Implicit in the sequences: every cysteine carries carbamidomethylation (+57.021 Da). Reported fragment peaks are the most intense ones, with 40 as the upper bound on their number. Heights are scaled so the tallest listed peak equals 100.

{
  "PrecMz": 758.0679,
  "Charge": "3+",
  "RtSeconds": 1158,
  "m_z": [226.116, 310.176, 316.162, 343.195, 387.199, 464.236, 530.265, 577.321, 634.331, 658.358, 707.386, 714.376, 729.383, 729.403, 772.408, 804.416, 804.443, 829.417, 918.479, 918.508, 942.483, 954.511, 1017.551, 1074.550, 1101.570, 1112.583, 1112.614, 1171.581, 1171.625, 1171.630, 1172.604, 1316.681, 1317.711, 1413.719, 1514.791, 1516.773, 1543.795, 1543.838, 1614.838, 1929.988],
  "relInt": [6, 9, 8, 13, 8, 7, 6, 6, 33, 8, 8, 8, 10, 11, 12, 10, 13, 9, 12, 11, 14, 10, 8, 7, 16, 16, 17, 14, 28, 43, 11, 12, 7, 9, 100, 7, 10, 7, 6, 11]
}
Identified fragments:
- 343.20: b4
- 464.24: y4
- 577.32: y5
- 634.33: y6
- 658.36: b7
- 729.40: b8
- 772.41: y15++
- 804.44: y8
- 918.48: y9
- 954.51: b10
- 1017.55: y10
- 1101.57: b11
- 1171.63: y12
- 1543.80: y15
- 1614.84: y16
- 1929.99: y19
Sequences that fit:
1. AAVTPAFAPQFPGVNGLGISMAR	99%
Matched intensity: 37%
Backbone bonds with an ion: 11 of 22
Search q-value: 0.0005

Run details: Digest: trypsin. Run on TripleTOF 5600.